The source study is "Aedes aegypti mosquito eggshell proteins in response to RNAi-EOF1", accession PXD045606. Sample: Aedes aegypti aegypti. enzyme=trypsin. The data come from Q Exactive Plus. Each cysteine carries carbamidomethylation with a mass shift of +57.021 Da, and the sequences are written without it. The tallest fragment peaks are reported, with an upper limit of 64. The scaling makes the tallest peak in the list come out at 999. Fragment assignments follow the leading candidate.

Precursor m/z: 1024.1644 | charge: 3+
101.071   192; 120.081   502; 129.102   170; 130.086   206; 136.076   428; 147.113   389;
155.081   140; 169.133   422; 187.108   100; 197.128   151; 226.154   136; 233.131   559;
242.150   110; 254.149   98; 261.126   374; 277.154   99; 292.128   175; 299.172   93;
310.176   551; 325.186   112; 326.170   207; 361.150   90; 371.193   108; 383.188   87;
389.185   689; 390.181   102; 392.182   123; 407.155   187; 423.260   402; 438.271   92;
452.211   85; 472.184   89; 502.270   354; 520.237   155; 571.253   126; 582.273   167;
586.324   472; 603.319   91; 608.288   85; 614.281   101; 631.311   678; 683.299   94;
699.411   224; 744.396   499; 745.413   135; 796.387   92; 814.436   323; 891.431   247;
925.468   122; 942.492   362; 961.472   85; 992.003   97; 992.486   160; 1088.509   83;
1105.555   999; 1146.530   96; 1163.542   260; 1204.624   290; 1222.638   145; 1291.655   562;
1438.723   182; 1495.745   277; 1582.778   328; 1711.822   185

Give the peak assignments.
y1 147.113; y2 310.176; y3 423.260; y4 586.324; y5 699.411; y6 814.436; y7 942.492; y8 1105.555; y9 1204.624; y10 1291.655; y11 1438.723; y12 1495.745; y13 1582.778; y14 1711.822; b2 261.126; b3 389.185; b4 502.270; b5 631.311; b6 744.396; b7 891.431; b8 992.486; b10 1163.542; y1-H2O 129.102; y1-NH3 130.086; y7-NH3 925.468; b2-CH4SO 197.128; b3-CH4SO 325.186; b4-CH4SO 438.271; b5-NH3 614.281; b9-H2O 1088.509; a2 233.131; a5 603.319; int GP 155.081; int SV 187.108; int IQ 242.150; int GPV 254.149; int LY 277.154; int YQ 292.128; int PVE 326.170; int QLE 371.193; int DLY 392.182; int YQD 407.155; int YQDL 520.237; imm Q 101.071; imm F 120.081; imm Y 136.076

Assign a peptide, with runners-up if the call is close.
M[+15.9949]IQLEIM[+15.9949]TNGPVESGFSVYQDLYLYK [very strong]